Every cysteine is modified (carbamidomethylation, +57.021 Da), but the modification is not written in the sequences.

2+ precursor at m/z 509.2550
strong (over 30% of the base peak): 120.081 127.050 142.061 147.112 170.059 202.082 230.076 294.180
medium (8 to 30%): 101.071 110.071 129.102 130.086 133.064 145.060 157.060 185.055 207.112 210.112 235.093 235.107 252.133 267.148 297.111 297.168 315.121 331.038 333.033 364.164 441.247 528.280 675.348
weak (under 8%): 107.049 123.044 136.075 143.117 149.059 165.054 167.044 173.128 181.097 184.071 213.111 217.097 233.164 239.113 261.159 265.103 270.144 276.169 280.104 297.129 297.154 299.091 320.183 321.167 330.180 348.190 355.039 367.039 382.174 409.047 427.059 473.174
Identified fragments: 147.112 (y_1) | 294.180 (y_2) | 441.247 (y_3) | 528.280 (y_4) | 675.348 (y_5) | 230.076 (b_3) | 129.102 (y_1-H2O) | 130.086 (y_1-NH3) | 276.169 (y_2-H2O) | 145.060 (a_2) | 202.082 (a_3) | 330.180 (int LFS-H2O) | 348.190 (int LFS) | 364.164 (int FSF-H2O) | 382.174 (int FSF) | 120.081 (F immonium)
Best match: GDGLFSFFK (almost certain)
Elemental formula: C50H68N10O13; Share of listed intensity explained: 45%; Bonds covered: 6 of 8; Order not shown by the fragments: G1-G3

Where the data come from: Species sampled: Rattus norvegicus. Sample details: method: nanoLC-MS/MS, data-dependent acquisition, label-free. The sample was digested using trypsin.